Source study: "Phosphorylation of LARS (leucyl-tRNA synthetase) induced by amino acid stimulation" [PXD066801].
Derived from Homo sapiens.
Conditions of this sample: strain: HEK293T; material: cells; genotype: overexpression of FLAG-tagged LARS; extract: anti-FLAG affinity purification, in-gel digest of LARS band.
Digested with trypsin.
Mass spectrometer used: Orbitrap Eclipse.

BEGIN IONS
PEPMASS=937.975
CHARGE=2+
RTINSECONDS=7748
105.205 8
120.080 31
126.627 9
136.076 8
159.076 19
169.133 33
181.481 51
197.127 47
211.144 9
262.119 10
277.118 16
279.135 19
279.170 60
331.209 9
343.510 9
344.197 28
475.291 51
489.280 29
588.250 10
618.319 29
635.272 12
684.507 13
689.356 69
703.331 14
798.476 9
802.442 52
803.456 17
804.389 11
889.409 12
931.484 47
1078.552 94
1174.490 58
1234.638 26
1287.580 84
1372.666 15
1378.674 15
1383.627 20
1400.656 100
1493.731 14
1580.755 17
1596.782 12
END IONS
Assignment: NFAADHFNQEILPVFL
Estimated confidence: 85%
Mods: none; Elemental formula: C89H127N21O24; Calculated monoisotopic mass: 1873.9363 Da; Matched intensity: 39%; Backbone bonds with an ion: 5 of 15; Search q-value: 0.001; Protein match: Aspartate--tRNA ligase, mitochondrial (DARS2, Q6PI48); Precursor neutral mass: 1873.935 Da; Peptide ends: one end was not made by the enzyme
Labelled peaks:
* 279.170 = y2
* 475.291 = y4
* 262.119 = b2
* 1174.490 = b10
* 1287.580 = b11
* 1400.656 = b12
* 1596.782 = b14
* 1383.627 = b12-NH3
* 1372.666 = a12
* 344.197 = internal PVF
* 120.080 = Imm-F